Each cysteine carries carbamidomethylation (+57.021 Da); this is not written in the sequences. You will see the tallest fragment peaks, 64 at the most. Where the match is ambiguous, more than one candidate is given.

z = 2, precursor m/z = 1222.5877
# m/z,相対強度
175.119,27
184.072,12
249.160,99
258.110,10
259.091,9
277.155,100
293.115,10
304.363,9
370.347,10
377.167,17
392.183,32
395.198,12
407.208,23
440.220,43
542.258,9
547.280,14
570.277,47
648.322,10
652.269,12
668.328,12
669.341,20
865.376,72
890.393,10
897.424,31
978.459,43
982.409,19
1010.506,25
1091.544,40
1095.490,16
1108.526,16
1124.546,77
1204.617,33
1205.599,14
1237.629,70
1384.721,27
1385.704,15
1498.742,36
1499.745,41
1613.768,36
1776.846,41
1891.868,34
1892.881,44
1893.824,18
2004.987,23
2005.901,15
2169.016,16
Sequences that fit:
- YIYLDYDNFLNLNNVYTMR [high]
Error: +3.7 ppm
Explained intensity: 66%
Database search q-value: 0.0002
Fragment assignments: 175.119: y1; 249.160: a2; 277.155: b2; 392.183: int(YLD); 407.208: y3; 440.220: b3; 570.277: y4; 668.328: b5; 669.341: y5; 897.424: y7; 1010.506: y8; 1124.546: y9; 1237.629: y10; 1384.721: y11; 1498.742: y12; 1499.745: y12 isotope; 1613.768: y13; 1776.846: y14; 1891.868: y15; 1892.881: y15 isotope; 2004.987: y16

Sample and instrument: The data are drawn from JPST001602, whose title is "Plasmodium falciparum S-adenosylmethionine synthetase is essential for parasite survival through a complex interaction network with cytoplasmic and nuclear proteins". Sample conditions: organism: Plasmodium falciparum; strain: NF54; extract: streptavidin pull-down of biotinylated proteins; method: nanoLC-MS/MS Orbitrap Exploris 480 DDA positive mode. Cleavage enzyme: trypsin. Dissociation method: HCD.